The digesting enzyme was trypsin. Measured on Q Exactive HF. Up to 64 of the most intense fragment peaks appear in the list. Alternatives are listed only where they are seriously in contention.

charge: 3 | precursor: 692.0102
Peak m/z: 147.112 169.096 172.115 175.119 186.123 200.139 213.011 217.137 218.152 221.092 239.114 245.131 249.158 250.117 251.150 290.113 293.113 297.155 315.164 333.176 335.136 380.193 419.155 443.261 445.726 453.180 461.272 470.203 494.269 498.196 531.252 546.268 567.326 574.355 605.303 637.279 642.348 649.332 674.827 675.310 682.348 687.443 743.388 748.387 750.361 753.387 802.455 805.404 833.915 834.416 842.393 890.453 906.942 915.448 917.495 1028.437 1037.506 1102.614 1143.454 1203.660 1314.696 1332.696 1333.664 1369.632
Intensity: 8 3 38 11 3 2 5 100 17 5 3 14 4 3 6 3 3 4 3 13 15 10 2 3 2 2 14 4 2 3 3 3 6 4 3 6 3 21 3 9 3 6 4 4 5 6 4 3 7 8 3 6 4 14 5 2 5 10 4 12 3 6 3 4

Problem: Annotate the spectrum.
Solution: y1 +K = 147.112, y2 +A = 218.152, y3 +D = 333.176, y4 +K = 461.272, y5 +I = 574.355, y6 +L = 687.443, y7 +D = 802.455, y8 +D = 917.495, y10 +GK = 1102.614, y11 +T = 1203.660, y12 +E = 1332.696, y13++ +Y = 748.387, y14++ +N = 805.404, y15++ +G = 833.915, y16++ +Y = 915.448, b2 +MI = 245.131, y2-H2O = 200.139, y3-H2O = 315.164, y4-H2O = 443.261, y12-H2O = 1314.696, y16-NH3++ = 906.942, a2 = 217.137, precursor++ = 1037.506, int. GK = 186.123, int. YG = 221.092, int. YE = 293.113, int. YGN = 335.136, int. YGNY = 498.196, y15++ isotope = 834.416

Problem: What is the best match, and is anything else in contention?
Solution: MIYGNYETGKDDLIKDAK
Confidence: 99%

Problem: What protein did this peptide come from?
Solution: glutathione transferase (DPMN_049493, A0A9D4HLC6), residues 170 to 187 (shared; other genes: 2).

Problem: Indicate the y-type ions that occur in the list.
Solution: y1, y2, y3, y4, y5, y6, y7, y8, y10, y11, y12, y13, y14, y15 and y16.

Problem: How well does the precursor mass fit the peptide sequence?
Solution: m/z calculated: 692.0102. Resulting error: 0.0 ppm.